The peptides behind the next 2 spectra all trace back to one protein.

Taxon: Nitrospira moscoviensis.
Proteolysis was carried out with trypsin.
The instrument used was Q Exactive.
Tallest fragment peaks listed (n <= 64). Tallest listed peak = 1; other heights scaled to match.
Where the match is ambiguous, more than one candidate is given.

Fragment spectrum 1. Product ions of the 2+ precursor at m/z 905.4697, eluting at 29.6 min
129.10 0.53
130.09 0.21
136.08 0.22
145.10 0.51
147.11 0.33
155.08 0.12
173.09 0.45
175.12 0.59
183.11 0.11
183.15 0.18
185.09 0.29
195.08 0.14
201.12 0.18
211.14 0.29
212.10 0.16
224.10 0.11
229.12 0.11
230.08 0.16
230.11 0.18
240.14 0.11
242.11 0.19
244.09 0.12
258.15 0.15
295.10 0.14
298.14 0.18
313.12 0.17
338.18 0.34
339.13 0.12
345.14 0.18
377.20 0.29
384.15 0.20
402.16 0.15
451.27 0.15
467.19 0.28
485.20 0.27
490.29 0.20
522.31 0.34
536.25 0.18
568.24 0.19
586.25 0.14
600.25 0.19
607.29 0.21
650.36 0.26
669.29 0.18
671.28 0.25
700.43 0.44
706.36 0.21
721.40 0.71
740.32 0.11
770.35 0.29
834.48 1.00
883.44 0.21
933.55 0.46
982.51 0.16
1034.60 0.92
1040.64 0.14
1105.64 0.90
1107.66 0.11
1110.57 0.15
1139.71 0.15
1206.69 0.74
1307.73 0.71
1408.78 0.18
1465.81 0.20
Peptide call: TAGDGTTTATVLAQAIYR
Match probability: 0.99
Close rivals: none in contention
Annotated peaks:
immonium Y: 136.08
a2: 145.10
b2-H2O: 155.08
b2: 173.09
y1: 175.12
int. TV-H2O: 183.11
int. TV: 201.12
b3-H2O: 212.10
int. GDG: 230.08
b3: 230.11
int. AGD: 244.09
y2: 338.18
b4: 345.14
b5-H2O: 384.15
b5: 402.16
y3: 451.27
b6-H2O: 485.20
y4: 522.31
b7-H2O: 586.25
y5: 650.36
y6: 721.40
y7: 834.48
y8: 933.55
y9: 1034.60
y10: 1105.64
y11: 1206.69
y12: 1307.73
y13: 1408.78
y14: 1465.81

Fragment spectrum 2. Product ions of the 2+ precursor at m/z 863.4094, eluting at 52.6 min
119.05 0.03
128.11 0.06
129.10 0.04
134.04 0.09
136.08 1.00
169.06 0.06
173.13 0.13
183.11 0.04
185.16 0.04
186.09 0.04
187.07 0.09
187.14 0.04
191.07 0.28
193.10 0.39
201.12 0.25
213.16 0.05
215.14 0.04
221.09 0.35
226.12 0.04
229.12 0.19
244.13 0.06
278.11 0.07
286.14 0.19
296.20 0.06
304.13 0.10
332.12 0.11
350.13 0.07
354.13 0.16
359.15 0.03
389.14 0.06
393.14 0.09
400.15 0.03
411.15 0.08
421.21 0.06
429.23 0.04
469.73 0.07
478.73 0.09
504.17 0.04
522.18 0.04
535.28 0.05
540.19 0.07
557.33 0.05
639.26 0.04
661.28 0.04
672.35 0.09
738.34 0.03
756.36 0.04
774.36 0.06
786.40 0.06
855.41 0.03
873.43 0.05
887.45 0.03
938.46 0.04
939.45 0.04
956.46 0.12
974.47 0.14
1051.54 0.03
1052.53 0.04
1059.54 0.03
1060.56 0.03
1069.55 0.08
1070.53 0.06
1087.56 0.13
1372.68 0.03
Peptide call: VTIDKDNSTIVEGYGD
Match probability: 0.99
Close rivals: none in contention
Annotated peaks:
y1: 134.04
immonium Y: 136.08
int. EG-H2O: 169.06
a2: 173.13
b2-H2O: 183.11
int. IV-CO: 185.16
int. EG: 187.07
int. TI-CO: 187.14
y2: 191.07
int. GY-CO: 193.10
b2: 201.12
int. IV: 213.16
int. TI: 215.14
int. GY: 221.09
int. ID: 229.12
int. DK: 244.13
int. GYG: 278.11
int. VEG: 286.14
b3-H2O: 296.20
int. EGY-H2O: 332.12
int. EGY: 350.13
y3: 354.13
int. DKD: 359.15
y4-H2O: 393.14
y4: 411.15
b4: 429.23
b9-H2O++: 478.73
y5-H2O: 522.18
b10-H2O++: 535.28
y5: 540.19
b5: 557.33
y6: 639.26
b6: 672.35
b7: 786.40
b8-H2O: 855.41
b8: 873.43
b9-H2O: 956.46
b9: 974.47
b10-H2O: 1069.55
b10-NH3: 1070.53
b10: 1087.56
b13: 1372.68

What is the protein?
Chaperonin GroEL (groEL, A0A0K2G9S5).

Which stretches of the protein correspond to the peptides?
TAGDGTTTATVLAQAIYR (83-100), VTIDKDNSTIVEGYGD (322-337).

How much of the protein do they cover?
Residues covered: 34; residues in the protein: 545; coverage: 6%.